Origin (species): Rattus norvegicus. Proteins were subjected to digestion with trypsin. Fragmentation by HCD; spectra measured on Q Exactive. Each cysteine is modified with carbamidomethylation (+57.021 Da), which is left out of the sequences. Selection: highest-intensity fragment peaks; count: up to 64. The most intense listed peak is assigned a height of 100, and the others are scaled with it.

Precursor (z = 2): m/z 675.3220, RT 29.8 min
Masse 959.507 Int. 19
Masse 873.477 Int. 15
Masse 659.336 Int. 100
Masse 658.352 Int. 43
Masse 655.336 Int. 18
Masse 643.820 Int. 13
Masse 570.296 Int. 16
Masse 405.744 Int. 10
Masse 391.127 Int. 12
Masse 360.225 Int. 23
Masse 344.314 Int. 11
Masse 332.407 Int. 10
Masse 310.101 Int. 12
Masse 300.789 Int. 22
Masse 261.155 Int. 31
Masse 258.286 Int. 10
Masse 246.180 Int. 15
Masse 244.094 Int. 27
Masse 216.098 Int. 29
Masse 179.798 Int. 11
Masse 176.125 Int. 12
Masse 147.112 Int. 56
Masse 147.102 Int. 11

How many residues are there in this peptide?
A total of 11 residues.

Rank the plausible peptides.
NEM[Oxidation]NKDLENVK
Certainty: very strong, 99%

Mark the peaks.
y1 = 147.112, a2 = 216.098, b2 = 244.094, y2 = 246.180, y3 = 360.225, b3 = 391.127, y8 = 959.507